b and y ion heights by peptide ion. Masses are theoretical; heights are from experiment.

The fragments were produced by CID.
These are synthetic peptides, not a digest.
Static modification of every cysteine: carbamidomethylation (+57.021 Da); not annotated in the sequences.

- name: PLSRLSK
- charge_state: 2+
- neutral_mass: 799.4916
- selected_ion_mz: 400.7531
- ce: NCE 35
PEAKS
[147.113, 145] <y(1)>
[211.144, 193] <b(2)>
[234.145, 65] <y(2)>
[252.169, 179] <y(4)^2+>
[284.184, 77] <b(5)^2+>
[298.176, 147] <b(3)>
[327.700, 139] <b(6)^2+>
[347.229, 84] <y(3)>
[352.227, 106] <y(6)^2+>
[454.277, 69] <b(4)>
[503.330, 446] <y(4)>
[567.361, 118] <b(5)>
[590.362, 1000] <y(5)>
[654.393, 353] <b(6)>
[703.446, 304] <y(6)>

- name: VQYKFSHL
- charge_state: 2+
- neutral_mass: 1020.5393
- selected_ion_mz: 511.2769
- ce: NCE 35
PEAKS
[228.134, 359] <b(2)>
[252.134, 4] <y(4)^2+>
[269.161, 53] <y(2)>
[316.182, 3] <y(5)^2+>
[333.684, 1] <b(5)^2+>
[356.193, 42] <y(3)>
[391.198, 90] <b(3)>
[397.713, 51] <y(6)^2+>
[445.730, 371] <b(7)^2+>
[461.743, 224] <y(7)^2+>
[503.261, 140] <y(4)>
[519.293, 7] <b(4)>
[631.356, 175] <y(5)>
[666.361, 26] <b(5)>
[753.393, 44] <b(6)>
[794.420, 1000] <y(6)>
[890.452, 26] <b(7)>
[922.478, 20] <y(7)>

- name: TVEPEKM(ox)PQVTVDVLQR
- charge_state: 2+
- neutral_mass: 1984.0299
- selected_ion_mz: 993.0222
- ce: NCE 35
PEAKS
[303.178, 5] <y(2)>
[330.166, 18] <b(3)>
[416.262, 47] <y(3)>
[427.219, 16] <b(4)>
[465.274, 7] <y(8)^2+>
[515.330, 243] <y(4)>
[529.304, 16] <y(9)^2+>
[556.261, 35] <b(5)>
[577.830, 3] <y(10)^2+>
[630.357, 89] <y(5)>
[651.348, 24] <y(11)^2+>
[678.347, 12] <b(12)^2+>
[684.356, 49] <b(6)>
[715.395, 87] <y(12)^2+>
[729.425, 46] <y(6)>
[735.861, 17] <b(13)^2+>
[779.917, 25] <y(13)^2+>
[785.395, 40] <b(14)^2+>
[828.443, 889] <y(14)^2+>
[830.473, 188] <y(7)>
[831.392, 192] <b(7)>
[892.964, 89] <y(15)^2+>
[905.966, 14] <b(16)^2+>
[928.444, 103] <b(8)>
[929.541, 157] <y(8)>
[942.498, 25] <y(16)^2+>
[1056.503, 24] <b(9)>
[1057.600, 40] <y(9)>
[1154.653, 1000] <y(10)>
[1155.571, 453] <b(10)>
[1256.619, 14] <b(11)>
[1301.688, 302] <y(11)>
[1355.688, 29] <b(12)>
[1429.783, 49] <y(12)>
[1470.714, 156] <b(13)>
[1558.826, 10] <y(13)>
[1569.783, 18] <b(14)>
[1655.879, 27] <y(14)>
[1682.867, 11] <b(15)>
[1784.921, 4] <y(15)>
[1810.926, 25] <b(16)>

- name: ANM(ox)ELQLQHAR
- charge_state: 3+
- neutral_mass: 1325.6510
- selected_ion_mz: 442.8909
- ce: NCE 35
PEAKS
[175.119, 14] <y(1)>
[186.087, 112] <b(2)>
[192.111, 10] <y(3)^2+>
[246.156, 23] <y(2)>
[256.140, 14] <y(4)^2+>
[312.682, 127] <y(5)^2+>
[333.123, 72] <b(3)>
[376.712, 211] <y(6)^2+>
[383.215, 80] <y(3)>
[433.254, 296] <y(7)^2+>
[462.165, 33] <b(4)>
[497.775, 515] <y(8)^2+>
[511.274, 55] <y(4)>
[541.258, 10] <b(9)^2+>
[571.293, 1000] <y(9)^2+>
[575.249, 28] <b(5)>
[624.358, 44] <y(5)>
[628.314, 119] <y(10)^2+>
[703.308, 39] <b(6)>
[752.416, 8] <y(6)>
[816.392, 4] <b(7)>
[865.500, 3] <y(7)>
[994.543, 1] <y(8)>

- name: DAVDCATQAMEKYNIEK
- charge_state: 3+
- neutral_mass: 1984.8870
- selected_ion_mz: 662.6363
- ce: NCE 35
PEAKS
[187.071, 5] <b(2)>
[195.123, 1] <y(3)^2+>
[252.145, 1] <y(4)^2+>
[276.155, 5] <y(2)>
[286.140, 42] <b(3)>
[389.239, 4] <y(3)>
[397.724, 4] <y(6)^2+>
[401.167, 19] <b(4)>
[462.245, 19] <y(7)^2+>
[503.282, 7] <y(4)>
[527.766, 18] <y(8)^2+>
[561.197, 21] <b(5)>
[563.284, 24] <y(9)^2+>
[627.313, 38] <y(10)^2+>
[632.234, 18] <b(6)>
[666.346, 3] <y(5)>
[677.837, 62] <y(11)^2+>
[713.356, 100] <y(12)^2+>
[733.282, 8] <b(7)>
[742.313, 8] <b(13)^2+>
[793.371, 224] <y(13)^2+>
[794.441, 69] <y(6)>
[799.335, 98] <b(14)^2+>
[850.885, 1000] <y(14)^2+>
[855.877, 15] <b(15)^2+>
[900.419, 387] <y(15)^2+>
[920.398, 65] <b(16)^2+>
[923.483, 5] <y(7)>
[932.378, 5] <b(9)>
[1054.524, 2] <y(8)>
[1063.418, 4] <b(10)>
[1125.561, 2] <y(9)>
[1192.461, 2] <b(11)>
[1320.556, 1] <b(12)>
[1425.704, 1] <y(12)>

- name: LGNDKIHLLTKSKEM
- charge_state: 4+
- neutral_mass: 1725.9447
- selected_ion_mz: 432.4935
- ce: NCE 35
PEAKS
[150.058, 42] <y(1)>
[171.113, 62] <b(2)>
[208.112, 4] <y(5)^3+>
[247.618, 35] <y(4)^2+>
[260.145, 2] <b(7)^3+>
[279.101, 17] <y(2)>
[279.490, 17] <y(7)^3+>
[285.156, 21] <b(3)>
[311.665, 13] <y(5)^2+>
[321.184, 12] <b(6)^2+>
[362.189, 20] <y(6)^2+>
[362.871, 81] <y(9)^3+>
[369.217, 14] <b(10)^3+>
[389.714, 141] <b(7)^2+>
[400.183, 139] <b(4)>
[407.196, 18] <y(3)>
[418.731, 57] <y(7)^2+>
[440.926, 10] <b(12)^3+>
[443.264, 121] <y(11)^3+>
[446.256, 69] <b(8)^2+>
[475.273, 147] <y(8)^2+>
[481.606, 104] <y(12)^3+>
[483.624, 68] <b(13)^3+>
[494.228, 120] <y(4)>
[502.798, 52] <b(9)^2+>
[519.620, 1000] <y(13)^3+>
[528.278, 53] <b(5)>
[543.802, 91] <y(9)^2+>
[553.322, 68] <b(10)^2+>
[600.344, 58] <y(10)^2+>
[617.369, 44] <b(11)^2+>
[622.323, 30] <y(5)>
[641.362, 19] <b(6)>
[664.392, 34] <y(11)^2+>
[721.905, 35] <y(12)^2+>
[723.371, 82] <y(6)>
[778.421, 26] <b(7)>
[789.454, 1] <b(14)^2+>
[807.438, 1] <y(14)^2+>
[836.455, 31] <y(7)>
[891.505, 11] <b(8)>
[949.539, 7] <y(8)>
[1004.589, 4] <b(9)>
[1086.598, 1] <y(9)>
[1105.636, 2] <b(10)>

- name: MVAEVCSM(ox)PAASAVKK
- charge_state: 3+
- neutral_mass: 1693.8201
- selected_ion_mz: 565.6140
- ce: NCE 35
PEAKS
[223.160, 1] <y(4)^2+>
[231.116, 58] <b(2)>
[266.676, 1] <y(5)^2+>
[275.208, 2] <y(2)>
[302.153, 14] <b(3)>
[302.195, 14] <y(6)^2+>
[374.276, 2] <y(3)>
[386.240, 10] <y(8)^2+>
[431.196, 20] <b(4)>
[445.313, 2] <y(4)>
[459.758, 4] <y(9)^2+>
[503.273, 10] <y(10)^2+>
[530.264, 21] <b(5)>
[532.345, 6] <y(5)>
[583.289, 70] <y(11)^2+>
[603.382, 9] <y(6)>
[632.823, 102] <y(12)^2+>
[674.420, 4] <y(7)>
[690.295, 4] <b(6)>
[697.344, 98] <y(13)^2+>
[732.863, 1000] <y(14)^2+>
[771.472, 20] <y(8)>
[777.327, 2] <b(7)>
[782.397, 130] <y(15)^2+>
[918.508, 1] <y(9)>
[924.362, 6] <b(8)>
[1005.540, 1] <y(10)>
[1092.452, 1] <b(10)>
[1165.570, 1] <y(11)>
[1250.521, 1] <b(12)>
[1420.627, 1] <b(14)>

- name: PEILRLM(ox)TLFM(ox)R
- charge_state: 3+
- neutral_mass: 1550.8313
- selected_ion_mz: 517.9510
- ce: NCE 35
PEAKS
[175.119, 5] <y(1)>
[227.103, 148] <b(2)>
[235.115, 2] <y(3)^2+>
[291.657, 3] <y(4)^2+>
[305.190, 16] <b(5)^2+>
[322.154, 4] <y(2)>
[340.187, 40] <b(3)>
[342.181, 2] <y(5)^2+>
[361.732, 7] <b(6)^2+>
[415.699, 2] <y(6)^2+>
[435.249, 25] <b(7)^2+>
[453.271, 12] <b(4)>
[469.223, 48] <y(3)>
[472.241, 5] <y(7)^2+>
[485.773, 19] <b(8)^2+>
[542.315, 9] <b(9)^2+>
[550.291, 36] <y(8)^2+>
[582.307, 13] <y(4)>
[606.833, 146] <y(9)^2+>
[609.372, 8] <b(5)>
[663.375, 1000] <y(10)^2+>
[683.354, 26] <y(5)>
[689.367, 5] <b(11)^2+>
[722.456, 4] <b(6)>
[727.897, 447] <y(11)^2+>
[830.390, 3] <y(6)>
[869.491, 4] <b(7)>
[943.474, 6] <y(7)>
[970.539, 4] <b(8)>
[1083.623, 2] <b(9)>
[1099.575, 1] <y(8)>
[1212.659, 1] <y(9)>

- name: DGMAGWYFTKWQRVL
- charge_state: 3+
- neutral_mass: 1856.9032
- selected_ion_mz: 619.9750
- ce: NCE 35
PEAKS
[194.139, 1] <y(3)^2+>
[231.170, 7] <y(2)>
[258.169, 9] <y(4)^2+>
[304.096, 85] <b(3)>
[351.208, 6] <y(5)^2+>
[375.133, 69] <b(4)>
[387.271, 25] <y(3)>
[415.256, 30] <y(6)^2+>
[432.155, 33] <b(5)>
[465.780, 28] <y(7)^2+>
[515.330, 83] <y(4)>
[539.314, 64] <y(8)^2+>
[579.258, 38] <b(10)^2+>
[620.846, 2] <y(9)^2+>
[672.298, 19] <b(11)^2+>
[701.409, 82] <y(5)>
[713.885, 171] <y(10)^2+>
[736.327, 23] <b(12)^2+>
[742.396, 850] <y(11)^2+>
[777.914, 1000] <y(12)^2+>
[781.297, 18] <b(7)>
[814.377, 40] <b(13)^2+>
[829.504, 13] <y(6)>
[843.435, 89] <y(13)^2+>
[863.912, 109] <b(14)^2+>
[871.945, 13] <y(14)^2+>
[928.366, 8] <b(8)>
[930.552, 21] <y(7)>
[1029.413, 19] <b(9)>
[1157.508, 9] <b(10)>

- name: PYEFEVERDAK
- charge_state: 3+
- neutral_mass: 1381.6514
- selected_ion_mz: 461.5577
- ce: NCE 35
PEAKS
[147.113, 16] <y(1)>
[167.092, 1] <y(3)^2+>
[218.150, 184] <y(2)>
[245.143, 6] <y(4)^2+>
[261.123, 46] <b(2)>
[333.177, 3] <y(3)>
[359.198, 32] <y(6)^2+>
[390.166, 33] <b(3)>
[423.719, 12] <y(7)^2+>
[489.278, 4] <y(4)>
[497.254, 45] <y(8)^2+>
[525.748, 7] <b(8)^2+>
[537.234, 15] <b(4)>
[561.775, 133] <y(9)^2+>
[583.262, 1000] <b(9)^2+>
[618.321, 19] <y(5)>
[618.780, 19] <b(10)^2+>
[643.307, 243] <y(10)^2+>
[666.277, 20] <b(5)>
[717.389, 6] <y(6)>
[765.345, 6] <b(6)>
[846.432, 1] <y(7)>
[894.388, 3] <b(7)>
[993.500, 3] <y(8)>
[1050.489, 1] <b(8)>